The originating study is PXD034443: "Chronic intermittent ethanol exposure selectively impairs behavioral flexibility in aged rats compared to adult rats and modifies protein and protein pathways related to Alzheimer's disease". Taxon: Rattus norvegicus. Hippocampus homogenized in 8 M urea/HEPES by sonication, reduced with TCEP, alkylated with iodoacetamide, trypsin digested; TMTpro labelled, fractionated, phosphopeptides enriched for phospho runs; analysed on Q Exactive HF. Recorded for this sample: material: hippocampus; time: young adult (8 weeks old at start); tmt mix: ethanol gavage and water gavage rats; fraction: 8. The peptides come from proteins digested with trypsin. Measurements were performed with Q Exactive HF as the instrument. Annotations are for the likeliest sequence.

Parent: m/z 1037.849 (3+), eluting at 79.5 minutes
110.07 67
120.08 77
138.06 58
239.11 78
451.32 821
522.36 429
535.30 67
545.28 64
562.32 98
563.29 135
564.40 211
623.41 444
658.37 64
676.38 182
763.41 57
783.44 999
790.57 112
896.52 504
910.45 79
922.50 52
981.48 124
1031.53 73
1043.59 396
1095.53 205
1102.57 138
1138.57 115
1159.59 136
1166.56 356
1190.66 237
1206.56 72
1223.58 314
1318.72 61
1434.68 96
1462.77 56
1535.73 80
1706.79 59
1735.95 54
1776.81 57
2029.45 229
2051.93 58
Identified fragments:
451.32  y(1)
522.36  y(2)
623.41  y(3)
783.44  y(4)
896.52  y(5)
1043.59  y(6)
1190.66  y(7)
1318.72  y(8)
1462.77  y(10)
239.11  b(2)
563.29  b(6)
676.38  b(7)
763.41  b(8)
910.45  b(9)
981.48  b(10)
1095.53  b(11)
1166.56  b(12)
1223.58  b(13)
1434.68  b(15)
1535.73  b(16)
1706.79  b(18)
545.28  b(6)-H2O
658.37  b(7)-H2O
1031.53  b(11)-CH4SO
1102.57  b(12)-CH4SO
1159.59  b(13)-CH4SO
1206.56  b(13)-NH3
1776.81  b(19)-NH3
2051.93  b(21)-NH3
535.30  a(6)
1138.57  a(12)
110.07  immonium H
120.08  immonium F
Sequences that fit:
#1 HTGPGILSM(ox)ANAGPNTNGSQFFIC(cam)TAK(tmtpro)	secure
Modified residues: oxidation on M9, carbamidomethylation on C24 and a TMTpro tag on K27
Explained intensity: 89%